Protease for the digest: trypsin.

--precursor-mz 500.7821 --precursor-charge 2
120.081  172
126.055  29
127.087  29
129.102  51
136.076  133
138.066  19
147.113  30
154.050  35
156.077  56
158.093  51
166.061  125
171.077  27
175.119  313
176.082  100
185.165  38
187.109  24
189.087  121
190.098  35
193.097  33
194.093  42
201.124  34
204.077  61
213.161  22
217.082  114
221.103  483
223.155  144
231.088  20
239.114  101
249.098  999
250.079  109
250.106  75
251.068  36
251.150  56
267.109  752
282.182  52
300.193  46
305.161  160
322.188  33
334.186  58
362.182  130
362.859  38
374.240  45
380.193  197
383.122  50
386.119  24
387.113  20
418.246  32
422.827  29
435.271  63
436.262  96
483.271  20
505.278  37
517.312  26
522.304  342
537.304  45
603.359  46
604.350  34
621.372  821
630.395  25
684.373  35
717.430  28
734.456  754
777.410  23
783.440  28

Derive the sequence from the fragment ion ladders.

Neutral precursor mass: 999.550 Da, from m/z 500.7821 at charge 2+.

Starting from water plus a proton (19.018), the y series reads from the C-terminus:
y1 175.119: +156.101 = R
y2 322.188: +147.069 = F
y3 435.271: +113.083 = L/I
y4 522.304: +87.033 = S
y5 621.372: +99.068 = V
y6 734.456: +113.084 = L/I
Subtracting the last y ion from MH+: 266.10 = possibly E + H

Take a proton (1.007) as the start and read the b series from the N-terminus:
b2 267.109: +266.102 = possibly E + H
b3 380.193: +113.084 = L/I

The steps fix [gap 266.102]LVSLFR, where a mass stands for residues that they leave open. L is written for L/I.

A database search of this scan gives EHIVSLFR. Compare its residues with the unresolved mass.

266.102 = EH (calculated 266.102)
Whole peptide: calculated 999.550 Da, measured 999.550.

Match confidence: 99%
Ion assignments:
* 249.098 = b2-18
* 621.372 = y5
* 734.456 = y6
* 267.109 = b2
* 522.304 = y4
* 175.119 = y1
* 380.193 = b3
* 120.081 = imm F
* 305.161 = y2-17
* 223.155 = int HI-28
* 362.182 = b3-18
* 239.114 = a2
* 436.262 = y7^2
* 435.271 = y3
* 251.150 = int HI
* 282.182 = int IVS-18
* 158.093 = y1-17
* 603.359 = y5-18
* 300.193 = int IVS
* 185.165 = int IV-28
* 505.278 = y4-17
* 604.350 = y5-17
* 201.124 = int SL
* 322.188 = y2
* 418.246 = y3-17
* 717.430 = y6-17
* 187.109 = int VS
* 213.161 = int IV